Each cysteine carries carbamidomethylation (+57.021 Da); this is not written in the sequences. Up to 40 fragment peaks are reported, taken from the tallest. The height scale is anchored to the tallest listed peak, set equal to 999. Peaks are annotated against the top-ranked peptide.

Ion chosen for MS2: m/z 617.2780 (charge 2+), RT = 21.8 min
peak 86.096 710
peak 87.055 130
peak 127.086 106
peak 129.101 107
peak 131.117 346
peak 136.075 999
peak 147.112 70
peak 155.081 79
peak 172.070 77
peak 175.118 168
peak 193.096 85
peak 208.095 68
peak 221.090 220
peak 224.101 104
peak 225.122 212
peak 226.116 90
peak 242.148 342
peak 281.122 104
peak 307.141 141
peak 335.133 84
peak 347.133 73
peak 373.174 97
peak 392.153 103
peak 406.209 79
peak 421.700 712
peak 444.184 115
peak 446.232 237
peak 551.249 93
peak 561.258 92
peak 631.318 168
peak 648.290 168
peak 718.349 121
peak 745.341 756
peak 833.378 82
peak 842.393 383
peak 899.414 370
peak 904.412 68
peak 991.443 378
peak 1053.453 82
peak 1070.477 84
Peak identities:
- y1 +R, 175.118
- y4 +AAE, 446.232
- y5 +D, 561.258
- y6 +S, 648.290
- y7 +P, 745.341
- y7^2, 373.174
- y8 +P, 842.393
- y8^2, 421.700
- y9 +G, 899.414
- y11 +GN, 1070.477
- b2 +YG, 221.090
- b3 +N, 335.133
- b4 +G, 392.153
- y11-17, 1053.453
- a2, 193.096
- a3, 307.141
- int GP-28, 127.086
- int GP, 155.081
- int GN, 172.070
- imm. N, 87.055
- imm. Y, 136.075
Ranking: {"YGNGPPSDAAER": "99%"}
Modifications: none | Calculated mass: 1232.5422 Da | Precursor mass error: -0.6 ppm | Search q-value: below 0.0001 | Neutral mass: 1232.541 Da | Order not fixed by the main ion series: A9-E11

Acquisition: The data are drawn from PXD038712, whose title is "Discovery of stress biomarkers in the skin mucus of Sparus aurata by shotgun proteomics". Organism(s): Sparus aurata. The sample: material: skin mucus; treatment: hypoxia. The proteins were cleaved with trypsin. The peptides were measured on Q Exactive.